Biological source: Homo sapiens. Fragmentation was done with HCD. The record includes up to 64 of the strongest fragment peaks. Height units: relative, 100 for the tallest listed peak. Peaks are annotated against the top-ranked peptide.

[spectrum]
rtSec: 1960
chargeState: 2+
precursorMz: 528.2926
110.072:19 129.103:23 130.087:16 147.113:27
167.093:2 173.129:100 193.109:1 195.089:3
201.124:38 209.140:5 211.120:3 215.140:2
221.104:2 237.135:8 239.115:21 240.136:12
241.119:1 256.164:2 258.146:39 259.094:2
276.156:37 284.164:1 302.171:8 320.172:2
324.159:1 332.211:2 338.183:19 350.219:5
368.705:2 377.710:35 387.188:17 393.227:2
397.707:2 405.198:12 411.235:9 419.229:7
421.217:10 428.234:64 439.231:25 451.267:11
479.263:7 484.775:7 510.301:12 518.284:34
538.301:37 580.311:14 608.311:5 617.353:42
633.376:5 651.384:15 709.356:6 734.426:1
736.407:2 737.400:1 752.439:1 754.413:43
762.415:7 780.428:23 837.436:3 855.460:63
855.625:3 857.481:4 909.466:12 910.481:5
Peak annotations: 147.11: y1 | 276.16: y2 | 405.20: y3 | 518.28: y4 | 617.35: y5 | 754.41: y6 | 377.71: y6(2+) | 855.46: y7 | 428.23: y7(2+) | 484.78: y8(2+) | 201.12: b2 | 302.17: b3 | 439.23: b4 | 538.30: b5 | 651.38: b6 | 780.43: b7 | 909.47: b8 | 129.10: y1-18 | 130.09: y1-17 | 258.15: y2-18 | 387.19: y3-18 | 736.41: y6-18 | 368.71: y6-18(2+) | 419.23: y7-18(2+) | 284.16: b3-18 | 421.22: b4-18 | 633.38: b6-18 | 762.42: b7-18 | 173.13: a2 | 411.24: a4 | 510.30: a5 | 209.14: int HV-28 | 211.12: int TH-28 | 215.14: int LT | 221.10: int TH-18 | 237.14: int HV | 239.12: int TH | 259.09: int EE | 320.17: int THV-18 | 338.18: int THV | 350.22: int HVI | 451.27: int LTHV | 479.26: int HVIE | 110.07: Imm-H
Peptide: SLTHVIEEK [99%]
Theoretical neutral mass: 1054.5659 Da; Intensity explained: 92%; Organism: Homo sapiens; Precursor neutral mass: 1054.571 Da; Stretches of unproven order: none